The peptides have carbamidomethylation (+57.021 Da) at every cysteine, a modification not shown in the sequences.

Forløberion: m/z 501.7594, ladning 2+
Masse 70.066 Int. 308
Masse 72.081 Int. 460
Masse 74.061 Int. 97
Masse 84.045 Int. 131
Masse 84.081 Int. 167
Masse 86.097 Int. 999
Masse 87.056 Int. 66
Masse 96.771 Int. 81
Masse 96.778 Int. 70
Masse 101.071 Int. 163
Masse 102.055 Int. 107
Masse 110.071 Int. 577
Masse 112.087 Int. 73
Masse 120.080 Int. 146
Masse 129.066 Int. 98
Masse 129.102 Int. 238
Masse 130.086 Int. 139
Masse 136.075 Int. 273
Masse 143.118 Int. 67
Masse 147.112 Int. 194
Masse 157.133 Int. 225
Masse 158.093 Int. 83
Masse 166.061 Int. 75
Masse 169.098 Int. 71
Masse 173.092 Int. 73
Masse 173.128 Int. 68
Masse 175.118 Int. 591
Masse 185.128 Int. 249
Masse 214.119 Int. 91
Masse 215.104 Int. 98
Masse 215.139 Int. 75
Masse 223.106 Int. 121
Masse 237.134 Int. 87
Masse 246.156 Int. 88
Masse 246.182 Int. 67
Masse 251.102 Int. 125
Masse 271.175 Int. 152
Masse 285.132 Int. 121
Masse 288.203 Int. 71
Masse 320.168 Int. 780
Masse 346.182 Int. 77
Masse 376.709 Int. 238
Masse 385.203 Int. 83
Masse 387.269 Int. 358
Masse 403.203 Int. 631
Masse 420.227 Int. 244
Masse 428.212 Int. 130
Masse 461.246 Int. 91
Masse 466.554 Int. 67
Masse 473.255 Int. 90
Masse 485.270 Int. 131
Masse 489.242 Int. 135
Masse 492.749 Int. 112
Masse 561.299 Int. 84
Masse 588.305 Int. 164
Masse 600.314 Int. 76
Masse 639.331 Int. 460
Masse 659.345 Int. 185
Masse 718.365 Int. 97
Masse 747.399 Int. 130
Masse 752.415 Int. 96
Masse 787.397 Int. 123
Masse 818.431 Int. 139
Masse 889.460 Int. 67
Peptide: YSIHVGGNR (almost certain)
Modifications: none
Intensity explained: 53%
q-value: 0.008
Measured neutral mass: 1001.504 Da
Residues the ladder does not order: H4-V5, G7-N8
Annotation: 72.081 = Imm-V | 86.097 = Imm-L/I | 87.056 = Imm-N | 110.071 = Imm-H | 112.087 = Imm-R-NH3 | 136.075 = Imm-Y | 158.093 = y1-NH3 | 175.118 = y1 | 214.119 = int(VGG) | 223.106 = a2 | 237.134 = int(HV) | 251.102 = b2 | 320.168 = y6^2 | 346.182 = y3 | 376.709 = y7^2 | 403.203 = y4 | 420.227 = y8^2 | 492.749 = precursor-H2O^2 | 600.314 = b5 | 639.331 = y6 | 752.415 = y7

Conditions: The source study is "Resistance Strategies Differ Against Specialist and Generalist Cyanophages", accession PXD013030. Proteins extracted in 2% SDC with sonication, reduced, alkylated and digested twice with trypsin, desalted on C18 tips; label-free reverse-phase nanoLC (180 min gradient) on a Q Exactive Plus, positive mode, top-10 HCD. Sample conditions: organism: Synechococcus; treatment: cyanophage infection. Proteins were subjected to digestion with trypsin. Frag. method: HCD.